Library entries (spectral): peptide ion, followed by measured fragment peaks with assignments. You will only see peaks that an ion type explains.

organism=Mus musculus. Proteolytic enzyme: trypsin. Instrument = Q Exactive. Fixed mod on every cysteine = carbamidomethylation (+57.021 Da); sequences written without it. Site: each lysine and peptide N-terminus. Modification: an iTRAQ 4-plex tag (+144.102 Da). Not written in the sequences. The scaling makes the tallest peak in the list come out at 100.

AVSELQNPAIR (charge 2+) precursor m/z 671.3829
141.102  5 <PA-CO internal>; 145.108  42 <tag ion>; 158.092  8 <y1-NH3>; 169.097  13 <PA internal>; 175.119  62 <y1>; 188.150  43 <a1>; 212.103  8 <NP internal>; 216.146  83 <b1>; 217.082  7 <SE internal>; 242.150  8 <LQ internal>
243.109  8 <QN internal>; 271.177  15 <y2-NH3>; 282.181  7 <PAI internal>; 283.140  8 <NPA internal>; 287.220  17 <a2>; 288.203  8 <y2>; 315.215  30 <b2>; 330.165  4 <SEL internal>; 356.193  6 <LQN internal>; 374.253  4 <a3>
384.236  19 <b3-H2O>; 396.224  4 <NPAI internal>; 402.247  18 <b3>; 439.266  41 <y4-NH3>; 456.293  42 <y4>; 503.296  8 <a4>; 513.280  15 <b4-H2O>; 531.290  49 <b4>; 553.309  16 <y5-NH3>; 570.336  21 <y5>
644.375  22 <b5>; 681.368  8 <y6-NH3>; 698.395  28 <y6>; 772.433  17 <b6>; 811.479  51 <y7>; 869.454  5 <b7-NH3>; 886.475  16 <b7>; 922.508  4 <y8-H2O>; 940.522  30 <y8>; 1010.533  6 <y9-NH3>
1027.553  100 <y9>; 1108.606  4 <y10-H2O>; 1126.621  71 <y10>
ID confidence: near certain